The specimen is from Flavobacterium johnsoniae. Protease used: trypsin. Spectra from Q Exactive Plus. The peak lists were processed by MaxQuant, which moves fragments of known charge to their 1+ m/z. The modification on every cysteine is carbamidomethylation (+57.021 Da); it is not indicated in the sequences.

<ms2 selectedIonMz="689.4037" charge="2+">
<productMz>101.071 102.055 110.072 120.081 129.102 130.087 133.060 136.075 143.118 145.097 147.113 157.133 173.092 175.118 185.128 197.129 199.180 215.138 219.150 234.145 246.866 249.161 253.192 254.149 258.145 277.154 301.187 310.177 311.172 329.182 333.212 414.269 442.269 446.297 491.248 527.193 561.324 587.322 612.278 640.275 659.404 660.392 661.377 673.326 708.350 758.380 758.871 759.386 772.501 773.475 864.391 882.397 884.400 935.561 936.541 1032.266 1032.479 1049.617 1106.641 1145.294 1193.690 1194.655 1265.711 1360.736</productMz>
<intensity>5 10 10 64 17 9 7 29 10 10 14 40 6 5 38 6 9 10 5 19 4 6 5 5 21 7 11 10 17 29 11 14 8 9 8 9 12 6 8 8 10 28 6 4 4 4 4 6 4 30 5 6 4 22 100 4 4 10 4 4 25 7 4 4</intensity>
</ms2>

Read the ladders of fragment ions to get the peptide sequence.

Precursor m/z = 689.4037, charge = 2+, neutral mass = 1376.793 Da.

In the y series, reading runs from the C-terminus and begins at water plus a proton (19.018):
y1 147.113: +128.095 = K
y2 234.145: +87.032 = S
y3 333.212: +99.067 = V
y4 446.297: +113.085 = L/I
y5 561.324: +115.027 = maybe D
y6 660.392: +99.068 = V
y7 773.475: +113.083 = L/I
y8 936.541: +163.066 = Y
y9 1049.617: +113.076 = L/I
y10 1106.641: +57.024 = G
Intact peptide (MH+) less the final y ion: 271.16 = an unresolved gap

The b series is read from the N-terminus and starts from a proton (1.007):
b2 185.128: +184.121 = possibly A + L/I (order not shown)
b4 329.182: +144.054 = possibly G + S (order not shown)
b5 442.269: +113.087 = L/I

Joining the ladders at b 185.128 and y 1106.641: 87.04 = S

From these steps alone: (184.121 Da)SGLYLV(115.027 Da)LVSK. Read L as L or I.

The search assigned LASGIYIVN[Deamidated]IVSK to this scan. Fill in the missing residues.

- LA: calculated 184.121, observed 184.121
- N[Deamidated]: calculated 115.027, observed 115.027
The peptide's calculated mass is 1376.792 Da.

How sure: confident
Labelled peaks: y8 936.54 | a2 157.13 | b2 185.13 | y7 773.48 | imm Y 136.08 | b4 329.18 | y6 660.39 | internal SGI 258.15 | y2 234.15 | b4-H2O 311.17 | y1-H2O 129.10 | y1 147.11 | a5 414.27 | y5 561.32 | y3 333.21 | a4 301.19 | y9 1049.62 | y4 446.30 | y1-NH3 130.09 | b5 442.27 | internal YIVN[Deamidated] 491.25 | internal IY 277.15 | b6-H2O 587.32 | internal IY-CO 249.16 | b3-H2O 254.15 | y10 1106.64